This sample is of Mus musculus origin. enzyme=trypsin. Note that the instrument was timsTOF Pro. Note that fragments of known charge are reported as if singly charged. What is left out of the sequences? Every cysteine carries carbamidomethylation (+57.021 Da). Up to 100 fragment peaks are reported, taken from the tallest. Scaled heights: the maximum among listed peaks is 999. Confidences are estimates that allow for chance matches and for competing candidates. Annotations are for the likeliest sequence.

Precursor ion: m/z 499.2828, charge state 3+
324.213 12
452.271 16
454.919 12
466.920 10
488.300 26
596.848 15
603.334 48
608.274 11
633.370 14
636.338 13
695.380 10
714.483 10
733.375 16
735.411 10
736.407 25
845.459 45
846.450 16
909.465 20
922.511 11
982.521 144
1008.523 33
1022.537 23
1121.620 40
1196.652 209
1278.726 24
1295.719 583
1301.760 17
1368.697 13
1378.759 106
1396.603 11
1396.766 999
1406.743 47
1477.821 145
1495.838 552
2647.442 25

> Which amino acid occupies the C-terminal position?
Lysine [K].

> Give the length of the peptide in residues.
Its length is 12 residues.

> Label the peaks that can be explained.
603.334  y(5)
845.459  y(7)
982.521  y(8)
1196.652  y(9)
1295.719  y(10)
1396.766  y(11)
1121.620  b(9)
1378.759  y(11)-H2O
633.370  b(5)-H2O
1495.838  parent

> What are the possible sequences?
1. VTVK[hydroxyisobutyryl]HLEDIVEK (confidence 90%)

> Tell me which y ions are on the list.
y5, y7, y8, y9, y10 and y11.

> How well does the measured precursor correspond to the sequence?
The theoretical value, m/z 499.2837, yields a relative error of -1.9 ppm.